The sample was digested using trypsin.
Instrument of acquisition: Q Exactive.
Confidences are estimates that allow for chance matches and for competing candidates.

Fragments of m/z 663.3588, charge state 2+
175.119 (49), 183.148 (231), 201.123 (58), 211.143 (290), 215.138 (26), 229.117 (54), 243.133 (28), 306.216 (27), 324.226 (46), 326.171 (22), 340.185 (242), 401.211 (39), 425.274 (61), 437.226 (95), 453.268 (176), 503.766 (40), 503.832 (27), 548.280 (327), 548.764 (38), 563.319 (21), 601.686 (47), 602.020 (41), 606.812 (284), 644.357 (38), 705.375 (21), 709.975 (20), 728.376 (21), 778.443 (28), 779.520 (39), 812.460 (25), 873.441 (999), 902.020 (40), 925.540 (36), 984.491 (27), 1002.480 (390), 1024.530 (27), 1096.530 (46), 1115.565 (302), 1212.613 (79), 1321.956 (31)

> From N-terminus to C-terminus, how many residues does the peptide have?
11 amino acid residues.

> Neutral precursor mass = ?
By the relation M = (m/z − 1.00728) × 2, M is 1324.703 Da.

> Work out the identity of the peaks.
175.12: y1 +R, 401.21: y3 +PE, 548.28: y4 +F, 873.44: y7 +PID, 437.23: y7^2+, 1002.48: y8 +E, 1115.57: y9 +I, 1212.61: y10 +P, 606.81: y10^2+, 211.14: b2 +LP, 324.23: b3 +I, 453.27: b4 +E, 306.22: b3-H2O, 183.15: a2, 425.27: a4, 201.12: int ID-CO, 215.14: int IE-CO, 229.12: int ID, 243.13: int IE, 326.17: int PID, 340.19: int PIE

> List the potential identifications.
LPIEPIDFPER
Conf.: high